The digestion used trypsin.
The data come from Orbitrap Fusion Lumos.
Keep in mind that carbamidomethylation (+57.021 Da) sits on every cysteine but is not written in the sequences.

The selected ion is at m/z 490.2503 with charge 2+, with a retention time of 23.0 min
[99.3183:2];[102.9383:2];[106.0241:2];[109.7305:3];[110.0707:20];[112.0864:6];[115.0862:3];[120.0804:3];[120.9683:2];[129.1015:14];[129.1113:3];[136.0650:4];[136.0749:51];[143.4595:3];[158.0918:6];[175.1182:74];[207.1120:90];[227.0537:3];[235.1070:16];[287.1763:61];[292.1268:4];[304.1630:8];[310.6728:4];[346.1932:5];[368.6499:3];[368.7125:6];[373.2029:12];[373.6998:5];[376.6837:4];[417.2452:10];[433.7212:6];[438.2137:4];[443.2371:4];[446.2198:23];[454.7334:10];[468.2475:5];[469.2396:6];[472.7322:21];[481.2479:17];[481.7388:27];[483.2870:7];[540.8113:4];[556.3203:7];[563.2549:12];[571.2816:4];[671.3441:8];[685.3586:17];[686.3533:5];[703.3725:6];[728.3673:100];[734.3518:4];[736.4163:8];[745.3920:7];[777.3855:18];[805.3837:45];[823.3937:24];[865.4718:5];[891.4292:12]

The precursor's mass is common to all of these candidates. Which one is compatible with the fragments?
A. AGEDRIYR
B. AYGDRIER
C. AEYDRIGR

Candidate B, AYGDRIER.

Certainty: 99%
Peak identities: y_1 (175.1182), y_2 (304.1630), y_3 (417.2452), y_4(2+) (287.1763), y_6 (745.3920), y_6(2+) (373.2029), y_7(2+) (454.7334), b_2 (235.1070), b_3 (292.1268), b_5 (563.2549), b_7 (805.3837), y_1-17 (158.0918), y_4-17 (556.3203), y_5-17 (671.3441), y_6-17 (728.3673), y_7-17 (891.4292), y_7-17(2+) (446.2198), a_2 (207.1120), a_7 (777.3855), parent-18(2+) (481.2479), parent-17(2+) (481.7388), imm. R-17 (112.0864), imm. Y (136.0749)